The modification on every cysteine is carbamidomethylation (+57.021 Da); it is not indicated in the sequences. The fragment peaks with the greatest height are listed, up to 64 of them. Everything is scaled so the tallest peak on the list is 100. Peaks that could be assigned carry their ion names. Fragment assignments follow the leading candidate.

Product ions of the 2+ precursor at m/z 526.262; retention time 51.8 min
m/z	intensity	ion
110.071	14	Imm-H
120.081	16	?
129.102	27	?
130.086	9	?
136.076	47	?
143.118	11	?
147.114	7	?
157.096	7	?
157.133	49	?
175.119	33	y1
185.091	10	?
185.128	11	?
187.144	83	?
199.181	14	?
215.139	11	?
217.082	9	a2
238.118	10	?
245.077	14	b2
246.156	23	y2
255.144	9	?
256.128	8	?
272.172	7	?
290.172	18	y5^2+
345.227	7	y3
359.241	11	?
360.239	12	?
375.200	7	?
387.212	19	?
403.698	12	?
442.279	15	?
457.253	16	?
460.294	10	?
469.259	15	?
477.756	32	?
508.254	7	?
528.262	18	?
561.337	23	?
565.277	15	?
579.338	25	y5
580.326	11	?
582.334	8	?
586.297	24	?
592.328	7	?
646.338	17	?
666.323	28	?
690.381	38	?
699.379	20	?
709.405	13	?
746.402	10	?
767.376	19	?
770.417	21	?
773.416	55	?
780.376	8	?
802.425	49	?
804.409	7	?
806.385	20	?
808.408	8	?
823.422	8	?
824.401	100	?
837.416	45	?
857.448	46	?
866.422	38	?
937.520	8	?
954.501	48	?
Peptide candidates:
1. DELDPHVAR (strong)
Mods: none | Theoretical neutral mass: 1050.5094 Da | Share of listed intensity explained: 11% | Backbone bonds with an ion: 5 of 8 | Measured neutral mass: 1050.509 Da | Order not shown by the fragments: D1-E2, L3-D4, P5-H6
Probable second peptide in the scan: TLM[+15.9949]ETTLAR/2 at m/z 526.28, with 215.139 (b2); 359.241 (y3); 561.337 (y5); 690.381 (y6); 837.416 (y7)

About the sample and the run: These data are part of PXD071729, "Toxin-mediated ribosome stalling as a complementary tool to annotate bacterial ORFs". This one is from Mycobacterium tuberculosis H37Rv. The protease here was trypsin. Run on Orbitrap Eclipse.